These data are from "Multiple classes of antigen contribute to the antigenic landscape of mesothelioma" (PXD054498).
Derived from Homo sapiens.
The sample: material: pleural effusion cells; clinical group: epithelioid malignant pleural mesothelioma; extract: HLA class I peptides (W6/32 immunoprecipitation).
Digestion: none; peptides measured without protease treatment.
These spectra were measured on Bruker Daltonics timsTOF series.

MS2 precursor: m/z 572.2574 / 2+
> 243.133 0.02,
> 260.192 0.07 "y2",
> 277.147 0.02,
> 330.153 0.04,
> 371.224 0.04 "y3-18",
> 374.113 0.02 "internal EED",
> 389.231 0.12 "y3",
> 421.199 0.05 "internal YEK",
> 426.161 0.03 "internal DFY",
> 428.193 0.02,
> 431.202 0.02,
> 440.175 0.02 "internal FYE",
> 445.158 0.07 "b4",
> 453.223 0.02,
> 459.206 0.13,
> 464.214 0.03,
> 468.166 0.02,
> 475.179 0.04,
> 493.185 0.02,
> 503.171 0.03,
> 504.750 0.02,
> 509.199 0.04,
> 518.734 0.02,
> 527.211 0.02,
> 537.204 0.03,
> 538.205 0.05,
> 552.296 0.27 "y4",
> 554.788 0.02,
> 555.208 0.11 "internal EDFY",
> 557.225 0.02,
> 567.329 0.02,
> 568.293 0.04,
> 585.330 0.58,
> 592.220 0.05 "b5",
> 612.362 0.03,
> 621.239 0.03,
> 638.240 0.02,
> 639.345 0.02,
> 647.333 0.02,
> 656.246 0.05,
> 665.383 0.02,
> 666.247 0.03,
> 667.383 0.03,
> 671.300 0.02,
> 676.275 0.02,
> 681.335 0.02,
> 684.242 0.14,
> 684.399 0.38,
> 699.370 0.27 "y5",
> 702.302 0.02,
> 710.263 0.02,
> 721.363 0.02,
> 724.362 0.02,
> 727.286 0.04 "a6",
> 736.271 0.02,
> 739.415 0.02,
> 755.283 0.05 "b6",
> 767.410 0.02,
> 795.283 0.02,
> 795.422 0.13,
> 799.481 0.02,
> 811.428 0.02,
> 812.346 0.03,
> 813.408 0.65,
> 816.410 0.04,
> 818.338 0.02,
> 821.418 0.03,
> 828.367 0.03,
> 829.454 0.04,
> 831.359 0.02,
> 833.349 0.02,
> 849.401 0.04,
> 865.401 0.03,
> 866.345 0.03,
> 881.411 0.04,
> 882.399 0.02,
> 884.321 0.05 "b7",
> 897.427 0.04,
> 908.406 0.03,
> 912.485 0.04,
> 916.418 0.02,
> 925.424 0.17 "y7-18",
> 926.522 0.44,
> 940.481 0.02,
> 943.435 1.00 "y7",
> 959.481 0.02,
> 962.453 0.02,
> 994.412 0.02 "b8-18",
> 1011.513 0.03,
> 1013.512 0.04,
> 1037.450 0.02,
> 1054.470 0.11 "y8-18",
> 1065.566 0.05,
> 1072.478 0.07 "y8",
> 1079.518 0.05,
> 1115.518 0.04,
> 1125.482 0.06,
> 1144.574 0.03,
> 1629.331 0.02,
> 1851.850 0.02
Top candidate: AEEDFYEKL (99%)
Elemental formula: C52H74N10O19
Calculated monoisotopic mass: 1142.5132 Da
Error: -11.3 ppm
Matched intensity: 37%
Backbone bonds with an ion: 6 of 8
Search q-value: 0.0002
Protein match: DNA replication licensing factor MCM7 (MCM7, P33993)
Measured neutral mass: 1142.500 Da
Order taken from the database: E3-D4, K8-L9
Further peaks fit a co-eluting peptide: SEIEVPREAL, charge 2, m/z 571.80; its peaks: b4 459.206, y5 585.330, y6 684.399, b7 811.428, y8 926.522, b9 1011.513